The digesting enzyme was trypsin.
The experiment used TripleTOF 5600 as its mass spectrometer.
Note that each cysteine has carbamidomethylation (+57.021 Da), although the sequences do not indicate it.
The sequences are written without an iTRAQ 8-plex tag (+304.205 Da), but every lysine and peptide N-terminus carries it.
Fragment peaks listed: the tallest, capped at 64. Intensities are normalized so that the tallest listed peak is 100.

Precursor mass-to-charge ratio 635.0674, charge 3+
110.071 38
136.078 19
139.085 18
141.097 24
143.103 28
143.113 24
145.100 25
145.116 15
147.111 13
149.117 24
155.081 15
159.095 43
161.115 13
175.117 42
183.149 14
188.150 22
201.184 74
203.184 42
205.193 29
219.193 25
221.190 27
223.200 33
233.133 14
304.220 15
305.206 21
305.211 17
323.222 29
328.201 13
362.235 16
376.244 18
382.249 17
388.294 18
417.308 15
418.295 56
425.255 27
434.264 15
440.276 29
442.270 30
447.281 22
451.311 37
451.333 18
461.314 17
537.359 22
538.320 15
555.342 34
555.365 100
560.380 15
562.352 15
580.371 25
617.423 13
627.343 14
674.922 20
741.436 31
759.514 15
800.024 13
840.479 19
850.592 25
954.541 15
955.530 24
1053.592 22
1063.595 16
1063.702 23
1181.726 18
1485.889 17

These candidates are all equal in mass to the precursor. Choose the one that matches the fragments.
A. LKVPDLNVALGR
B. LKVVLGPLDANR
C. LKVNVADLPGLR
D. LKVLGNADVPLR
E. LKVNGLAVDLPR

The answer is C. b and y ions matched in the spectrum: 6 for A, 6 for B, 12 for C, 7 for D and 8 for E.

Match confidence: 0.99
What each peak is: 555.365 y(5), 418.295 b(1), 175.117 y(1), 741.436 y(7), 442.270 y(4), 425.255 y(4)-NH3, 850.592 b(2), 1063.702 b(4), 1053.592 y(10), 674.922 b(7) 2+, 840.479 y(8), 1485.889 y(11), 305.211 tag ion, 954.541 y(9), 328.201 y(3)-NH3